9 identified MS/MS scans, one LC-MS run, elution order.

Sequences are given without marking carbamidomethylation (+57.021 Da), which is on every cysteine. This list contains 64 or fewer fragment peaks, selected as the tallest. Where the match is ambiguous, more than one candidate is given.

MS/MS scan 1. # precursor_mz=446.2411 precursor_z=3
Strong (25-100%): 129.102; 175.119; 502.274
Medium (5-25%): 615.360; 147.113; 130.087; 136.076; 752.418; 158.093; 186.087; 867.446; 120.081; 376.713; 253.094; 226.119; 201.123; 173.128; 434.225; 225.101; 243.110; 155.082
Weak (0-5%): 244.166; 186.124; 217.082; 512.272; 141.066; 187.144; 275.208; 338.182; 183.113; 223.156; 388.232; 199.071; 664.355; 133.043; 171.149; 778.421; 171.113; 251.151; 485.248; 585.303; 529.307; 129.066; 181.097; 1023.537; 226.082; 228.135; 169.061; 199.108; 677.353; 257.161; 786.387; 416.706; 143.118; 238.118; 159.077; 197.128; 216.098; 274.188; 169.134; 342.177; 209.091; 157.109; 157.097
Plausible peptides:
#1 KNAGVDHINNVR, secure, 99%
Calculated monoisotopic mass: 1335.7007 Da; Precursor error: +0.5 ppm; Backbone bonds with an ion: 8 of 11; Species: Treponema denticola; Neutral mass: 1335.701 Da
Annotated peaks:
mz,ion
157.109,y1-H2O
158.093,y1-NH3
175.119,y1
226.119,b2-NH3
228.135,int AGV
243.110,int NAG
257.161,y2-NH3
274.188,y2
342.177,int INN
376.713,y6++
388.232,y3
434.225,y7++
485.248,y4-NH3
502.274,y4
512.272,y9++
585.303,b6
615.360,y5
752.418,y6
867.446,y7
1023.537,y9

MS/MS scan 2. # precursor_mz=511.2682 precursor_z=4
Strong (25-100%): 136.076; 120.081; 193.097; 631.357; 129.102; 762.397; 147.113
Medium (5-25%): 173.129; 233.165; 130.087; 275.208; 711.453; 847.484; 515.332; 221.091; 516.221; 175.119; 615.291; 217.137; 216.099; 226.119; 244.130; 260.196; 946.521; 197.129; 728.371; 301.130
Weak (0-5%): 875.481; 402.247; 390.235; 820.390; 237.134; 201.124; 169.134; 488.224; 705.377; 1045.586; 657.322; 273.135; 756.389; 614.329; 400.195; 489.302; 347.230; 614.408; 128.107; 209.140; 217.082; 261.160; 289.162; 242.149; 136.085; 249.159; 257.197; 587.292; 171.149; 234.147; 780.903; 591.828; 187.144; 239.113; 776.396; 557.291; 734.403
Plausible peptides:
#1 GYFITNYHVIQSEVDKK isolated at M+1, secure, 99%
Calculated monoisotopic mass: 2040.0316 Da; Backbone bonds with an ion: 10 of 16; Species: Treponema denticola; Neutral mass: 2041.044 Da (M+1 peak)
Annotated peaks:
mz,ion
120.081,immonium F
129.102,y1-H2O
130.087,y1-NH3
136.076,immonium Y
147.113,y1
193.097,a2
209.140,int HV-CO
216.099,int TN
217.082,int SE
221.091,b2
233.165,int FI-CO
237.134,int HV
242.149,int IQ
244.130,int DK
257.197,y2-H2O
261.160,int FI
273.135,int YH-CO
275.208,y2
301.130,int YH
390.235,y3
400.195,int YHV
489.302,y4
516.221,int TNYH
591.828,y10++
705.377,y6
780.903,y13++
946.521,y8
1045.586,y9

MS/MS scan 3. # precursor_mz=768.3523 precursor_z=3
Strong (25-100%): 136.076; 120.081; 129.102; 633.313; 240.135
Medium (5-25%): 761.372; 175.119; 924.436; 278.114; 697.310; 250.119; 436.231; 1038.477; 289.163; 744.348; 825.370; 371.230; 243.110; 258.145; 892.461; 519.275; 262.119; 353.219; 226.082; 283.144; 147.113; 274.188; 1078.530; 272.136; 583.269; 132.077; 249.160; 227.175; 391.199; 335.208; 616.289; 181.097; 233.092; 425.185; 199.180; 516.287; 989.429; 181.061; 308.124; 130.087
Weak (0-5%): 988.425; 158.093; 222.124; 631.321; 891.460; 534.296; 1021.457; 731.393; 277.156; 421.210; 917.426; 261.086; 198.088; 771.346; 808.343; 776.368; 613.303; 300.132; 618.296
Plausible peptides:
#1 EKLYNYFNQNYQNM[Oxidation]FNR isolated at M+1, secure, 98%
Calculated monoisotopic mass: 2301.0273 Da; Backbone bonds with an ion: 10 of 16; Species: Treponema denticola; Neutral mass: 2302.035 Da (M+1 peak)
Annotated peaks:
mz,ion
120.081,immonium F
136.076,immonium Y
158.093,y1-NH3
175.119,y1
240.135,b2-H2O
243.110,int NQ
249.160,int LY-CO
250.119,int YN-CO
258.145,b2
262.119,int FN
272.136,y2-NH3
277.156,int LY
278.114,int YN
289.163,y2
353.219,b3-H2O
371.230,b3
391.199,int LYN
425.185,int NYF
436.231,y3
516.287,b4-H2O
534.296,b4
583.269,y4
633.313,y5-CH4SO
697.310,y5
761.372,y6-CH4SO
808.343,y6-NH3
825.370,y6
924.436,y7-CH4SO
988.425,y7
989.429,y7 isotope
1038.477,y8-CH4SO

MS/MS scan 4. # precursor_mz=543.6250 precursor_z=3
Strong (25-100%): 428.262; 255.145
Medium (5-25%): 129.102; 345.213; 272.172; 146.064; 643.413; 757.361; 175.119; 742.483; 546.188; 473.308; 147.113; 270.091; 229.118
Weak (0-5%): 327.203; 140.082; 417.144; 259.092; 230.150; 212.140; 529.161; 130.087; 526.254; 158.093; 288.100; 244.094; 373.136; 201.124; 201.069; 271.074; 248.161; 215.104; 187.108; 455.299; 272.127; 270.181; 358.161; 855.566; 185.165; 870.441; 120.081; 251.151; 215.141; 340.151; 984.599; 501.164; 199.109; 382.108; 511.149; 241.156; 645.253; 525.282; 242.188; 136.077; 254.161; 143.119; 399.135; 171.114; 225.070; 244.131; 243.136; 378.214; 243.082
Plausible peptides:
#1 [Delta:H(2)C(2)]-M[Oxidation]NEEVEIVGIKPTK, probable, 85%
#2 anything else, outside chance, 15%
Calculated monoisotopic mass: 1627.8491 Da; Precursor error: +2.5 ppm; Backbone bonds with an ion: 11 of 13; Species: Treponema denticola; Neutral mass: 1627.853 Da
Annotated peaks:
mz,ion
129.102,y1-H2O
130.087,y1-NH3
146.064,a1
147.113,y1
230.150,y2-H2O
248.161,y2
270.091,b2-H2O
270.181,int IVG
271.074,b2-NH3
288.100,b2
327.203,y3-H2O
340.151,int EEV-H2O
345.213,y3
358.161,int EEV
373.136,int NEE
399.135,b3-H2O
417.144,b3
455.299,y4-H2O
473.308,y4
529.161,b4-NH3
546.188,b4
643.413,y6
645.253,b5
742.483,y7
855.566,y8

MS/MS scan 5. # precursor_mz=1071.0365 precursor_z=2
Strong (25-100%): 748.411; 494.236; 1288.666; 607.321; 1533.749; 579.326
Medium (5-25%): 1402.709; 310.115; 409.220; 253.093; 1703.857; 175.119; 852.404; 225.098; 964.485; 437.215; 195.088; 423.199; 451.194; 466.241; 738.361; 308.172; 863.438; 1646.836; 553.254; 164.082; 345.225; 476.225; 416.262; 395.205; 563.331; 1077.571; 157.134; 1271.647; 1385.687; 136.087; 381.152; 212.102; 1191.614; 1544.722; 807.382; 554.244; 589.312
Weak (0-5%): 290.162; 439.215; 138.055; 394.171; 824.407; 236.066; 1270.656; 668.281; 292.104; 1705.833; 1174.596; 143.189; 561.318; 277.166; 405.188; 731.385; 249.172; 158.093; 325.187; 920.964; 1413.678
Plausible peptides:
#1 AIDHGIMNPNITDGQFAGLR isolated at M+1, secure, 99%
Calculated monoisotopic mass: 2139.0531 Da; Backbone bonds with an ion: 15 of 19; Species: Treponema denticola; Neutral mass: 2140.058 Da (M+1 peak)
Annotated peaks:
mz,ion
157.134,a2
158.093,y1-NH3
175.119,y1
195.088,int HG
212.102,int NP
225.098,int DH-CO
253.093,int DH
308.172,int HGI
310.115,int DHG
325.187,int PNI
345.225,y3
409.220,a4
416.262,y4
423.199,int IDHG
437.215,b4
439.215,int HGIM
466.241,a5
476.225,b5-H2O
494.236,b5
563.331,y5
579.326,a6
589.312,b6-H2O
607.321,b6
731.385,y7-NH3
738.361,b7
748.411,y7
824.407,a8
852.404,b8
863.438,y8
920.964,y17++
964.485,y9
1077.571,y10
1174.596,y11-NH3
1191.614,y11
1270.656,y12-H2O
1271.647,y12-NH3
1288.666,y12
1385.687,y13-NH3
1402.709,y13
1533.749,y14
1646.836,y15
1703.857,y16

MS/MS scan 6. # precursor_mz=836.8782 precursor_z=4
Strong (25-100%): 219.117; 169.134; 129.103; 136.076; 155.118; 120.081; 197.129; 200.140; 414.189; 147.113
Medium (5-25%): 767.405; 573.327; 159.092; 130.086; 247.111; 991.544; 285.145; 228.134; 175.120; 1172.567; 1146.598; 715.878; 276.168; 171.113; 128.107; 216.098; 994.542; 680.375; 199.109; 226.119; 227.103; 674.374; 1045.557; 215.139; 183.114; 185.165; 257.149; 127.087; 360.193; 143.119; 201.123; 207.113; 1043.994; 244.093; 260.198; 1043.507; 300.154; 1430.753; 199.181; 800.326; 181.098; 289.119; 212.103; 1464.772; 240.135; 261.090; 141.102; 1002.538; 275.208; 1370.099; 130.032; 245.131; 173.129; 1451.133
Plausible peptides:
#1 M[Oxidation]VPVYSDDGYDGNRMEIMEMNLSGSFNKK isolated at M+1, probable, 85%
#2 anything else, outside chance, 15%
Calculated monoisotopic mass: 3342.4665 Da; Backbone bonds with an ion: 8 of 28; Species: Treponema denticola; Neutral mass: 3343.484 Da (M+1 peak)
Annotated peaks:
mz,ion
120.081,immonium F
129.103,y1-H2O
130.086,y1-NH3
136.076,immonium Y
147.113,y1
183.114,b2-CH4SO
219.117,a2
247.111,b2
275.208,y2
360.193,int PVY
680.375,y6
767.405,y7
994.542,y9
1043.507,y18++
1451.133,y25++

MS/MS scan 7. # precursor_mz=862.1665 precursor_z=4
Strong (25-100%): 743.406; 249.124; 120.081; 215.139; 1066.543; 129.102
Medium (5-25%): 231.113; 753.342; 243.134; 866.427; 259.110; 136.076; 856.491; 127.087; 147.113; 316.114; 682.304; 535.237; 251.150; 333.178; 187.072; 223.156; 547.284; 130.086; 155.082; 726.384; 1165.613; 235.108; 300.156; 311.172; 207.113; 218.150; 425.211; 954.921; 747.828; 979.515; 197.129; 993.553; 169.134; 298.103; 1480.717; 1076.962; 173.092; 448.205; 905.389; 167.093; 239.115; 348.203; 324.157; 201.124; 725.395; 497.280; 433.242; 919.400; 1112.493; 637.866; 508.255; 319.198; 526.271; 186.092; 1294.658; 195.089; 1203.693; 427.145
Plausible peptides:
#1 EFGPPETHTLMFGHMDVEDAPLHLPVNNTAK isolated at M+1, probable, 90%
Calculated monoisotopic mass: 3443.6278 Da; Backbone bonds with an ion: 11 of 30; Species: Treponema denticola; Neutral mass: 3444.637 Da (M+1 peak)
Annotated peaks:
mz,ion
120.081,immonium F
127.087,int GP-CO
129.102,y1-H2O
130.086,y1-NH3
147.113,y1
155.082,int GP
167.093,int GH-CO
169.134,int PV-CO
173.092,int TA
187.072,int DA
195.089,int GH
197.129,int PV
201.124,y2-NH3
215.139,int TL
218.150,y2
223.156,int LH-CO
239.115,int TH
249.124,a2
251.150,int LH
259.110,b2-H2O
298.103,int EDA-H2O
311.172,int PVN
316.114,int EDA
319.198,y3
324.157,int PPE
348.203,int PLH
433.242,y4
448.205,b8++
497.280,y9++
547.284,y5
637.866,y12++
725.395,y7-H2O
726.384,y7-NH3
743.406,y7
856.491,y8
905.389,b16-H2O++
954.921,b17-H2O++
993.553,y9
1076.962,b19-H2O++
1203.693,y11

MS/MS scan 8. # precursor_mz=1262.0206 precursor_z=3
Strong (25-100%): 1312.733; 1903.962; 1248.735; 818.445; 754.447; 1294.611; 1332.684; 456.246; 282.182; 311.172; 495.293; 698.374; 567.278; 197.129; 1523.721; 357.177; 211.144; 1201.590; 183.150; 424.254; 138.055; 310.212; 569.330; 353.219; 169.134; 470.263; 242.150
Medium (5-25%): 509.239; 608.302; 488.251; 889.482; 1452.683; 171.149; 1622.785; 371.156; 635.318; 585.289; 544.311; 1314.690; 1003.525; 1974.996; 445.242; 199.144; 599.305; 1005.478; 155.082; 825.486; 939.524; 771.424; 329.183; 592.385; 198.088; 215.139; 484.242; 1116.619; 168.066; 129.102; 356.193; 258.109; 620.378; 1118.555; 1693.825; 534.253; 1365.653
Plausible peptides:
#1 VVEGAIEPFDKFPGSEITIIQSIPVLNAPIVM[Oxidation]NTK isolated at M+1, probable, 90%
Calculated monoisotopic mass: 3782.0216 Da; Backbone bonds with an ion: 12 of 34; Species: Treponema denticola; Neutral mass: 3783.040 Da (M+1 peak)
Annotated peaks:
mz,ion
129.102,y1-H2O
171.149,a2
199.144,b2
242.150,int GAI
258.109,int EGA
282.182,int API
310.212,int IPV
311.172,int IQS-H2O
329.183,int IQS
357.177,int VEGA
371.156,int PGSE
424.254,int PVLN
445.242,y8++
456.246,b5
484.242,int PGSEI
488.251,int PFDK
495.293,int PVLNA
509.239,y4
544.311,y5-CH4SO
569.330,b6
585.289,int PGSEIT
608.302,y5
635.318,int PFDKF
698.374,b7
754.447,y7-CH4SO
818.445,y7
825.486,y8-CH4SO
889.482,y8
939.524,y9-CH4SO
1003.525,y9
1116.619,y10
1248.735,y12-CH4SO
1312.733,y12
1332.684,b12

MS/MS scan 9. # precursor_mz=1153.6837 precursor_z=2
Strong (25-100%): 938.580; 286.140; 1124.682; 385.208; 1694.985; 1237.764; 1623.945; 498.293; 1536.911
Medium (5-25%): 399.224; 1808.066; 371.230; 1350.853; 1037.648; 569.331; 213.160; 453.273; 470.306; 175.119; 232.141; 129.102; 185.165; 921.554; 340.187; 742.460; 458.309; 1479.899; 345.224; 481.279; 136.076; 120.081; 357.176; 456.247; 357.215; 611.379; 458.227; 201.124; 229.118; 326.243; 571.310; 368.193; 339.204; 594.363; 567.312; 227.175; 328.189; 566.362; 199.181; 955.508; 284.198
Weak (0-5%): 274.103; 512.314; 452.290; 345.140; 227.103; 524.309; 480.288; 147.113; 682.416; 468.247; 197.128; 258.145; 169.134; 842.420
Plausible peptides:
#1 IGDLVIASGEILSVPVGNILLGR isolated at M+1, secure, 99%
Calculated monoisotopic mass: 2304.3417 Da; Backbone bonds with an ion: 17 of 22; Species: Treponema denticola; Neutral mass: 2305.353 Da (M+1 peak)
Annotated peaks:
mz,ion
169.134,int VP-CO
175.119,y1
185.165,int LV-CO
197.128,int VP
199.181,int IL-CO
201.124,int LS
213.160,int LV
227.175,int IL
229.118,int DL
232.141,y2
258.145,a3
274.103,int SGE
284.198,int VIA
286.140,b3
326.243,int LVI
328.189,int DLV
345.140,int ASGE
345.224,y3
368.193,int PVGN
371.230,a4
385.208,int GDLV
399.224,b4
458.309,y4
480.288,b5-H2O
481.279,int PVGNI
498.293,b5
594.363,int PVGNIL
611.379,b6
682.416,b7
742.460,y7
921.554,y9-NH3
938.580,y9
955.508,b10
1037.648,y10
1124.682,y11
1237.764,y12
1350.853,y13
1479.899,y14
1536.911,y15
1623.945,y16
1694.985,y17
1808.066,y18

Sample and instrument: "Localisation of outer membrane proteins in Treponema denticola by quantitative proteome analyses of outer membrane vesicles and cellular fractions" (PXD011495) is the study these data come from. In terms of species, the sample is from Treponema denticola ATCC 35405. Enzyme used for proteolysis: trypsin. Fragmentation by HCD; spectra measured on Q Exactive.